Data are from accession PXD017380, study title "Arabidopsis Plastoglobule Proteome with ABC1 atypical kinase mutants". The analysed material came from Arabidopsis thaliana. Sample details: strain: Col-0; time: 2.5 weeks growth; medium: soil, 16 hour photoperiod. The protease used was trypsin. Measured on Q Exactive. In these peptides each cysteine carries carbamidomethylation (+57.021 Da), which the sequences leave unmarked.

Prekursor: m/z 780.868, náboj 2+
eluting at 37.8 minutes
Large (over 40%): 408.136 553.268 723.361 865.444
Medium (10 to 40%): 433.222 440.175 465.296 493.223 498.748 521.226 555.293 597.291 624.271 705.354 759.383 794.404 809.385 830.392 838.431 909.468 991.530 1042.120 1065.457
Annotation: 408.136 = b3 | 521.226 = b4 | 597.291 = y5 | 838.431 = y8 | 909.468 = y9
Candidates:
* YEDLMAAGIIDPTK + an aluminium ion in place of three protons (+23.958 Da) (site open): 0.40
Measured neutral mass: 1559.721 Da